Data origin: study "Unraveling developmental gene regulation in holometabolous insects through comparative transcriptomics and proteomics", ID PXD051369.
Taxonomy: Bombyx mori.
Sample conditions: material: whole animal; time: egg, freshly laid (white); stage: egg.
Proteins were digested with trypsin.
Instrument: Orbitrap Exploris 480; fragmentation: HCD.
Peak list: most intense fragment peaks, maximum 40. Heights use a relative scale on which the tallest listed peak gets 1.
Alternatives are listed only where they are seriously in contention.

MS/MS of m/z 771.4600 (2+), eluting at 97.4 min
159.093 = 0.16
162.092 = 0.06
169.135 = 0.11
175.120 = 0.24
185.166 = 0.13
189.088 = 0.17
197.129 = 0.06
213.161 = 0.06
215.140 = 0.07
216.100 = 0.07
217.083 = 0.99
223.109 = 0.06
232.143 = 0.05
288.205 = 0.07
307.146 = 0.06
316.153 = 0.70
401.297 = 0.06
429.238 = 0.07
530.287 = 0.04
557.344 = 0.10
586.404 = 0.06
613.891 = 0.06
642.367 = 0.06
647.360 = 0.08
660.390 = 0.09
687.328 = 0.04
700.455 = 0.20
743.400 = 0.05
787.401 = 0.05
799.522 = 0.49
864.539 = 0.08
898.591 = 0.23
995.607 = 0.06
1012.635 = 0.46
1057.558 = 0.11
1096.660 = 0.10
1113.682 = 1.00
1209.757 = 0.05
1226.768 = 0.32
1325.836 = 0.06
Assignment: SEVITNVVNK[Carbamidomethyl]LIR, probability 75%
Peak annotations: 175.120 y1; 288.205 y2; 586.404 y4; 700.455 y5; 799.522 y6; 898.591 y7; 1012.635 y8; 1113.682 y9; 557.344 y9 2+; 1226.768 y10; 613.891 y10 2+; 1325.836 y11; 217.083 b2; 316.153 b3; 429.238 b4; 530.287 b5; 743.400 b7; 995.607 y8-NH3; 1096.660 y9-NH3; 189.088 a2; 185.166 internal VI-CO; 197.129 internal IT-H2O; 213.161 internal VI; 215.140 internal IT; 216.100 internal TN